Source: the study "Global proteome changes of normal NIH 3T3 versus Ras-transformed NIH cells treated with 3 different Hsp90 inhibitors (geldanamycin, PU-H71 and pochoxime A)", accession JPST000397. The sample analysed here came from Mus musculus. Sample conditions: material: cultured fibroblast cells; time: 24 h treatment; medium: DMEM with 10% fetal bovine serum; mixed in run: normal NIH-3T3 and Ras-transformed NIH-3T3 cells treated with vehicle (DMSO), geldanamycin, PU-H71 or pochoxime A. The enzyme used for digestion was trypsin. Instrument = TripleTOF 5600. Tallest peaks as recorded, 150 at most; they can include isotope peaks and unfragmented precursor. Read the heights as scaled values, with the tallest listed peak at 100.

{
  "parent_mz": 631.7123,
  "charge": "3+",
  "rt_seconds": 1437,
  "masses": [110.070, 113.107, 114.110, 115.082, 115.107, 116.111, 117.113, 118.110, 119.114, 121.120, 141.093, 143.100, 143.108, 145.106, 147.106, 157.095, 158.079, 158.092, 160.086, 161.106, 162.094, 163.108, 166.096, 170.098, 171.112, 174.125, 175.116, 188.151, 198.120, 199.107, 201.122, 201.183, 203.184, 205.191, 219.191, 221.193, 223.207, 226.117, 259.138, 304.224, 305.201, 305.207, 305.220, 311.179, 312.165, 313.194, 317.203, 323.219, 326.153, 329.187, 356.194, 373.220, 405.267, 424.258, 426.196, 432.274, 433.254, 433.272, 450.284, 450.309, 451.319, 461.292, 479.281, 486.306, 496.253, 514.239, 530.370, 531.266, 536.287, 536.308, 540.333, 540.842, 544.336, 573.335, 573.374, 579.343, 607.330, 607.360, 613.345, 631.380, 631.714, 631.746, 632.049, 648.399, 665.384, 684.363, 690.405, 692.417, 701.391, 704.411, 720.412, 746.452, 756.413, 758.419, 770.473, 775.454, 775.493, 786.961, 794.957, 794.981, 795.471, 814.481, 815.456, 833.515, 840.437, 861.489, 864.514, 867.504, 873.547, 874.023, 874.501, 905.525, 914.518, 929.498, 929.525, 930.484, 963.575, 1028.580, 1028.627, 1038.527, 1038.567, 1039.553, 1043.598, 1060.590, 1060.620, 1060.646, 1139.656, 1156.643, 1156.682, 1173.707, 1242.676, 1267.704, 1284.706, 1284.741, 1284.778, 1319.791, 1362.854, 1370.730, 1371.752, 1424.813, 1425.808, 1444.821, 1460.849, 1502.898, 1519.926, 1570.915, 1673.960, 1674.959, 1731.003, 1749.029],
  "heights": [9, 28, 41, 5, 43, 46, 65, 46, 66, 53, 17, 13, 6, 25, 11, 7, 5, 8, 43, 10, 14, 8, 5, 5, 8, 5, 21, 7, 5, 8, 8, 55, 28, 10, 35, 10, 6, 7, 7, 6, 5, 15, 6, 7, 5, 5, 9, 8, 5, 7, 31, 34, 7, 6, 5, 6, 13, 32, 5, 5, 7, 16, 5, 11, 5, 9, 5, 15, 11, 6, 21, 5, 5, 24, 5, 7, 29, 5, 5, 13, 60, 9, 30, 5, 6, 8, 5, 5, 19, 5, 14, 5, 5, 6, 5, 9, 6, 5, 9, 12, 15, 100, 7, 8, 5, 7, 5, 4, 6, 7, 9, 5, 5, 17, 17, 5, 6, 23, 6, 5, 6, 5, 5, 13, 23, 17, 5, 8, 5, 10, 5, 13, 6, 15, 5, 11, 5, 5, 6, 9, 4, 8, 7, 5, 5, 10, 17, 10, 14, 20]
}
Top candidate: [iTRAQ8plex]-QK[iTRAQ8plex]VDLQSLPTR, 0.99
Formula: C69[13C]14H145N23[15N]2O24; Theoretical neutral mass: 1892.1305 Da; Precursor mass error: -8.1 ppm; Explained intensity: 43%; Backbone bonds with an ion: 9 of 10; Protein's organism: Mus musculus; Observed mass: 1892.115 Da; Residues the ladder does not order: P9-T10
Marked peaks:
113.107	tag reporter
114.110	tag reporter
115.107	tag reporter
116.111	tag reporter
117.113	tag reporter
118.110	tag reporter
119.114	tag reporter
121.120	tag reporter
158.092	y1-NH3
175.116	y1
259.138	y2-NH3
356.194	y3-NH3
373.220	y3
433.272	b1
486.306	y4
540.333	b4^2+
573.335	y5
631.714	prec^3+
632.049	prec^3+ isotope
684.363	y6-NH3
701.391	y6
704.411	b7^2+
814.481	y7
929.498	y8
1028.580	y9
1460.849	y10
1502.898	b8-H2O